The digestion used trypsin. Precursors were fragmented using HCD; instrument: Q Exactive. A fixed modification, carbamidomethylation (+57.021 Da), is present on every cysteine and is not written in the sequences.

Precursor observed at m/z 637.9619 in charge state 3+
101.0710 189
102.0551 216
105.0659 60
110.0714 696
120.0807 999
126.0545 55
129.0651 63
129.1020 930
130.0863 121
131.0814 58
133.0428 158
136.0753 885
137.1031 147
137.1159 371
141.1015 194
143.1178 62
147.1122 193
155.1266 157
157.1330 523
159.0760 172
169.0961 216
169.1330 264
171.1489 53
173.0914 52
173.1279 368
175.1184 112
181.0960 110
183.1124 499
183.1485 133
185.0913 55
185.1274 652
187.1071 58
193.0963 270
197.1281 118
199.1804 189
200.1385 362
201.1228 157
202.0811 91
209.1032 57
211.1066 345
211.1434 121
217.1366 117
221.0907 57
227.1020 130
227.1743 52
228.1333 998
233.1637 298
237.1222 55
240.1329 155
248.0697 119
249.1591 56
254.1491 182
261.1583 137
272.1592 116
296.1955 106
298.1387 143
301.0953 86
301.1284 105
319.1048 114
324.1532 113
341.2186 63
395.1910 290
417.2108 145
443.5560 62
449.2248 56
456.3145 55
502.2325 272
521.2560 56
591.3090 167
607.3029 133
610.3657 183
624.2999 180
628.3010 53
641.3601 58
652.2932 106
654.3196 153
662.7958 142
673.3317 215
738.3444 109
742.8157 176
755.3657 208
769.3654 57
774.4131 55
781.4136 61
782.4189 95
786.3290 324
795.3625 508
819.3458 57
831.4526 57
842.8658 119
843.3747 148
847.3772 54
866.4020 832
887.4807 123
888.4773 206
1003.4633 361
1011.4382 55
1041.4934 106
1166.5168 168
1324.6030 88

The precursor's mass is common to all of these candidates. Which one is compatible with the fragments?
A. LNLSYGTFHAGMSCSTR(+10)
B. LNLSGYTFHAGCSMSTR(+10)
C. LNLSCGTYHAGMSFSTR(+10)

C, namely LNLSCGTYHAGMSFSTR(+10).

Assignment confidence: 99%
Marked peaks:
* 101.0710 = int. AG-CO
* 110.0714 = Imm-H
* 120.0807 = Imm-F
* 129.0651 = int. AG
* 131.0814 = int. GT-CO
* 133.0428 = Imm-C(cam)
* 136.0753 = Imm-Y
* 159.0760 = int. GT
* 173.1279 = int. LS-CO
* 183.1124 = int. LS-H2O
* 185.1274 = y1
* 187.1071 = y3^2+
* 200.1385 = a2
* 201.1228 = int. LS
* 209.1032 = int. HA
* 211.1066 = b2-NH3
* 228.1333 = b2
* 248.0697 = int. SC
* 301.0953 = int. CGT-H2O
* 301.1284 = int. YH
* 319.1048 = int. CGT
* 341.2186 = b3
* 502.2325 = y9^2+
* 607.3029 = y5
* 662.7958 = y12^2+
* 738.3444 = y6
* 742.8157 = y13^2+
* 786.3290 = y14^2+
* 795.3625 = y7
* 842.8658 = y15^2+
* 843.3747 = y15^2+ 13C
* 866.4020 = y8
* 1003.4633 = y9
* 1166.5168 = y10
* 1324.6030 = y12